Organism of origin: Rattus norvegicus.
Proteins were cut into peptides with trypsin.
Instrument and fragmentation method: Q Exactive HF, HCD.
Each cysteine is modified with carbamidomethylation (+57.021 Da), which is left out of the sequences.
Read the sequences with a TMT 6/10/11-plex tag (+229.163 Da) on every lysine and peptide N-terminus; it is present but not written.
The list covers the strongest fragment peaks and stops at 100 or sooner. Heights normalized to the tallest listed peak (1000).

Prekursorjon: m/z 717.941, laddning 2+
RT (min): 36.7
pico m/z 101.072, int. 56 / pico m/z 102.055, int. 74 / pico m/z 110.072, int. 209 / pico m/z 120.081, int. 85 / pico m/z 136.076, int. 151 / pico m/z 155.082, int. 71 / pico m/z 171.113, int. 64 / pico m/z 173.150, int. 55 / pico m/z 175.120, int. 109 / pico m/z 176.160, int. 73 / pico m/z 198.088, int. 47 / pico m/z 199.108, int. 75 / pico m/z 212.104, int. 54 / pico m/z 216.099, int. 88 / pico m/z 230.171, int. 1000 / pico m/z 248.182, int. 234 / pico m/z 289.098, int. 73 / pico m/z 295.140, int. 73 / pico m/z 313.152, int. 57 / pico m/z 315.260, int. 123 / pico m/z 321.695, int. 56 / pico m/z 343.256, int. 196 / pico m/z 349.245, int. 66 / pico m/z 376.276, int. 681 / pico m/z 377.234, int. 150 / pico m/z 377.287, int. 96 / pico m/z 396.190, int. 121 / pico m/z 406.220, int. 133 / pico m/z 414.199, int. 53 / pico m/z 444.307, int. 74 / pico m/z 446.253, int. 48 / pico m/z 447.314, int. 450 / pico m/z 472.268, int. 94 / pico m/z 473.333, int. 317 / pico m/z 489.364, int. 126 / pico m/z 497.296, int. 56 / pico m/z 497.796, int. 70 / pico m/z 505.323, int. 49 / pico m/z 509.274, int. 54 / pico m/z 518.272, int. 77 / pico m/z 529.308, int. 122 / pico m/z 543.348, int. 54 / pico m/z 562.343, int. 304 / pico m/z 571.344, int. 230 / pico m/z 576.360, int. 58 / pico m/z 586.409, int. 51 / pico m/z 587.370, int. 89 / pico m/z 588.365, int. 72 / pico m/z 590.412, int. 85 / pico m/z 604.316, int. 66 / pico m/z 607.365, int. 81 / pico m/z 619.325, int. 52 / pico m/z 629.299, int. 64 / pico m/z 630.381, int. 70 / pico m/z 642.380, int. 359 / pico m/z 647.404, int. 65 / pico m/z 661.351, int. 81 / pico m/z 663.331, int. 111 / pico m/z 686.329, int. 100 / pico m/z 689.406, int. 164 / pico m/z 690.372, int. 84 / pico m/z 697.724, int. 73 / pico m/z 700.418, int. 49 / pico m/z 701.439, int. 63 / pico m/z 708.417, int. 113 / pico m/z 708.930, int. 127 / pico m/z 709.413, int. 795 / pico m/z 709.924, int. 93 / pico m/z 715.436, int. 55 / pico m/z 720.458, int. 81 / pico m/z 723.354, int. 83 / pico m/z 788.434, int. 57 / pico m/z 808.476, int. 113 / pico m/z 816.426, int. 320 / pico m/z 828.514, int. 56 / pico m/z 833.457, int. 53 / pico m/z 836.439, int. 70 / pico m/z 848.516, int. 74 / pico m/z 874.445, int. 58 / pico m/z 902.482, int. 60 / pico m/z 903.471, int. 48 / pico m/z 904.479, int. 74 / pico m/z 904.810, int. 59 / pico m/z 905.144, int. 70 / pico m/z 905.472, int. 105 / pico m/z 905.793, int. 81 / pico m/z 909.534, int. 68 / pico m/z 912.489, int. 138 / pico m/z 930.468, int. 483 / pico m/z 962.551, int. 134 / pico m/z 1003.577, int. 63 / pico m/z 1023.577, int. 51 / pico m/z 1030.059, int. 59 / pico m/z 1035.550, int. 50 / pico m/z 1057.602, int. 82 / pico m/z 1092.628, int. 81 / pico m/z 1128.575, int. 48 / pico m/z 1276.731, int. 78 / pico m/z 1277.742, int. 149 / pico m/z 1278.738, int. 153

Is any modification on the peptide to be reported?
No, there is none to report.

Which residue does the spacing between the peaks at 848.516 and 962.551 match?
It works out to 114.035, which fits asparagine (N) (residue mass 114.043).

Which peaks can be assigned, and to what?
y1 376.276
y2 473.333
y3 587.370
y4 715.436
y5 828.514
y7 1092.628
b1 343.256
b2 444.307
b3 607.365
b4 720.458
b5 848.516
b6 962.551
a1 315.260
prec-H2O(2+) 708.930
prec-NH3(2+) 709.413
imm(Q) 101.072
imm(Y) 136.076
tag ion 230.171

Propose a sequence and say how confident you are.
- ITYLQNPK, near certain

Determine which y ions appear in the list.
y1, y2, y3, y4, y5 and y7.

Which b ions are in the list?
b1, b2, b3, b4, b5 and b6.